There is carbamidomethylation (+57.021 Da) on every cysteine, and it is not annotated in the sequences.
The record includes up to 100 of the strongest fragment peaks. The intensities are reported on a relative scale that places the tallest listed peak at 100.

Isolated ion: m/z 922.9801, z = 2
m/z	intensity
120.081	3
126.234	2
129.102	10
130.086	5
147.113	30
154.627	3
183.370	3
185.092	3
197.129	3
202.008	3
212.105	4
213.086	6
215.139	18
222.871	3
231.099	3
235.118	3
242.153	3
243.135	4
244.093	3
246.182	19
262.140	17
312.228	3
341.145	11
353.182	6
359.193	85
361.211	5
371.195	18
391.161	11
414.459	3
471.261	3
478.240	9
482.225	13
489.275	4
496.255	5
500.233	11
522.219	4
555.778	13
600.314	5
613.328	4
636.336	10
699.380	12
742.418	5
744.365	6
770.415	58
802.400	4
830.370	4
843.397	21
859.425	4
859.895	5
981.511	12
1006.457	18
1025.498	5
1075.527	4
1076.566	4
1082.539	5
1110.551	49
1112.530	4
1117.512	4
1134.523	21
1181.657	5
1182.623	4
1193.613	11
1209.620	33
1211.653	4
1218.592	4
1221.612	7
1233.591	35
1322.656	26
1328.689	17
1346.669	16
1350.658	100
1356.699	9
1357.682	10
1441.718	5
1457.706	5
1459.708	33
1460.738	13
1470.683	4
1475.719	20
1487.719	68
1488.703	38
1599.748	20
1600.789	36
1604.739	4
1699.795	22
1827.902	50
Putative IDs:
1. RINSEVAPNEVFQDVK 99%
Chemical formula: C80H129N23O27
Error: +1.5 ppm
Intensity explained: 30%
Protein: UMP-CMP kinase (LOC113505327, A0A7E5WT56)
Position in protein: 185-200
Order not shown by the fragments: R1-S4, P8-N9
Peak identities: immonium F 120.08, y1-H2O 129.10, y1-NH3 130.09, y1 147.11, y2 246.18, internal-PNE 341.15, y3 361.21, internal-FQD 391.16, b4 471.26, y4 489.28, b10++ 555.78, b5 600.31, y5 636.34, b6 699.38, a7 742.42, b7 770.42, b9 981.51, y9 1075.53, b10 1110.55, b11 1209.62, a12 1328.69, b12 1356.70, y12-NH3 1357.68, b14 1599.75

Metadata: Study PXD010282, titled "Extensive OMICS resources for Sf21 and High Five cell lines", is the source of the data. Species listed for the study: Spodoptera frugiperda and Trichoplusia ni. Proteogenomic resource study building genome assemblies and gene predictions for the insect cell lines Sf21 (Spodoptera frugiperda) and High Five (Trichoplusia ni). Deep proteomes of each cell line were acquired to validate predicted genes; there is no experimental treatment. Recorded for this sample: strain: High Five; material: cells; extract: tryptic peptides, high pH reversed-phase prefractionated; method: MaxQuant Andromeda peak list, HCD FTMS. Proteolytic enzyme: trypsin. Peaks come from MaxQuant's processed lists, in which most multiply charged fragments are given as 1+.